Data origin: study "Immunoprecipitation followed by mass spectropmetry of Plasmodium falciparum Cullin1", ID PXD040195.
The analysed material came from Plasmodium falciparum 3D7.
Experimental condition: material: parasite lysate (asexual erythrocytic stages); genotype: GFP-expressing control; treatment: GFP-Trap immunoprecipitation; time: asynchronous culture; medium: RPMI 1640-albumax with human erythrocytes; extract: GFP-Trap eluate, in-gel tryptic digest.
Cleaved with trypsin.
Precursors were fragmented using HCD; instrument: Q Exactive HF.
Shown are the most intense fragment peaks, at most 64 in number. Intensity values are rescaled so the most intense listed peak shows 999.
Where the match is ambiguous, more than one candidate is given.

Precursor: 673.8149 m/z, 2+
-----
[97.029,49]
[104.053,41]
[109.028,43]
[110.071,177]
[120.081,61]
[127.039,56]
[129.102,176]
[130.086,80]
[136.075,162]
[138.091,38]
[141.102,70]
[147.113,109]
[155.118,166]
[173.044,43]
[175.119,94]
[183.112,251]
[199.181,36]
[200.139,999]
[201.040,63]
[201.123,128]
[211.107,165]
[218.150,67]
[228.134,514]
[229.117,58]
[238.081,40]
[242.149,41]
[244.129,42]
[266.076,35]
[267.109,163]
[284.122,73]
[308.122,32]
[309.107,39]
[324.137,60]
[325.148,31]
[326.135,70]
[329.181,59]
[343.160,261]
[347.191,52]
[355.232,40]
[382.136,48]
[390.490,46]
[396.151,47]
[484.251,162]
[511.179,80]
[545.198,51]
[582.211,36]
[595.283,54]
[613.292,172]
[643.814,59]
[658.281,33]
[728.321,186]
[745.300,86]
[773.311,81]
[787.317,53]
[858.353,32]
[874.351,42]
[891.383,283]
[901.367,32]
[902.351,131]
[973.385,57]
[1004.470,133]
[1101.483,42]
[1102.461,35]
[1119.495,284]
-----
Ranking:
- NLDLYDEHEAK, probability 99%
Precursor mass error: +0.2 ppm
Intensity explained: 70%
Bond coverage: 9 of 10
Source protein: Plasmodium RESA N-terminal domain-containing protein (PF3D7_0401800, Q8I207)
Protein positions: 356-366
Protein's organism: Plasmodium falciparum
Measured neutral mass: 1345.615 Da
Stretches of unproven order: N1-L2
Explained peaks: 110.071 (immonium H); 129.102 (y1-H2O); 130.086 (y1-NH3); 136.075 (immonium Y); 147.113 (y1); 200.139 (a2); 201.123 (y2-NH3); 211.107 (b2-NH3); 218.150 (y2); 228.134 (b2); 229.117 (LD internal); 267.109 (EH internal); 325.148 (b3-H2O); 326.135 (b3-NH3); 329.181 (y3-H2O); 343.160 (b3); 347.191 (y3); 382.136 (DEH internal); 396.151 (EHE internal); 484.251 (y4); 511.179 (DEHE internal); 545.198 (YDEH internal); 595.283 (y5-H2O); 613.292 (y5); 728.321 (y6); 874.351 (y7-NH3); 891.383 (y7); 1004.470 (y8); 1101.483 (y9-H2O); 1102.461 (y9-NH3); 1119.495 (y9)